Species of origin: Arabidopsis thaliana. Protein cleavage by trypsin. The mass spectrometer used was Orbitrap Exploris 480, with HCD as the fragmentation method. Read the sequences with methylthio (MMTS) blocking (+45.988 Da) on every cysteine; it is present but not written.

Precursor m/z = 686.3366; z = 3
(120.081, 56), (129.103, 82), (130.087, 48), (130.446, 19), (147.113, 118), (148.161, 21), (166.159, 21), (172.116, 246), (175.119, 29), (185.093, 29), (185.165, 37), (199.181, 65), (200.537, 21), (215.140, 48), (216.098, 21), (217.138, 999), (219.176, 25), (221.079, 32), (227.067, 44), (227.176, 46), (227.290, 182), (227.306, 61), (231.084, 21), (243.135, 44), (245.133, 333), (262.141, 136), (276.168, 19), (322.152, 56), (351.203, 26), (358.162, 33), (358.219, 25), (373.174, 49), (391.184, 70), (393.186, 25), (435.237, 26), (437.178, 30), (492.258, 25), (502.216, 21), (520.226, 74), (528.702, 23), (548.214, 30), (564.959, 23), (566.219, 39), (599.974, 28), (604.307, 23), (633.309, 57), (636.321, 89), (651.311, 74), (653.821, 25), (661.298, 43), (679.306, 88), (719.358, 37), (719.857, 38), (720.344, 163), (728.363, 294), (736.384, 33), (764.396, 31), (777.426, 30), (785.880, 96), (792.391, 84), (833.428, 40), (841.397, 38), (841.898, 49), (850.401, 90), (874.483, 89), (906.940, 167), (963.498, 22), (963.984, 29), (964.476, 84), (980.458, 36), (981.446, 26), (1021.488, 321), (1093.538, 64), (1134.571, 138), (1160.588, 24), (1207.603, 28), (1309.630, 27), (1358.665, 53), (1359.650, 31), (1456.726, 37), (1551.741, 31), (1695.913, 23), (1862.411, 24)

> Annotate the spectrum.
y1 (147.113) | y2 (262.141) | y3 (391.184) | y4 (520.226) | y5 (633.309) | y6 (720.344) | y7 (833.428) | y8 (964.476) | y9 (1021.488) | y10 (1134.571) | y11++ (636.321) | y12 (1358.665) | y13++ (728.363) | y14++ (785.880) | y15++ (850.401) | y16++ (906.940) | b2 (245.133) | b3 (358.219) | b10 (1093.538) | y1-H2O (129.103) | y1-NH3 (130.087) | y3-H2O (373.174) | y4-H2O (502.216) | y13-H2O++ (719.358) | y13-NH3++ (719.857) | y15-H2O++ (841.397) | a2 (217.138) | int(PS) (185.093) | int(LL-CO) (199.181) | int(LE-CO) (215.140) | int(LL) (227.176) | int(LE) (243.135) | int(PSH) (322.152) | int(LED) (358.162) | int(PSHI) (435.237) | int(DPSH) (437.178) | int(PSHIG) (492.258) | y15-H2O++ isotope (841.898)

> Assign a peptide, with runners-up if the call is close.
MLLEDPSHIGMISLEEDK
Match confidence: 85%
Other possibilities: MLLEDPSHLGMISLEEDK (10%)
I/L variants: identical fragment masses.

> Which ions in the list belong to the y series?
y1, y2, y3, y4, y5, y6, y7, y8, y9, y10, y11, y12, y13, y14, y15 and y16.

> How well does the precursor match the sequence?
Since the calculated m/z is 686.3358, the error works out to +1.1 ppm.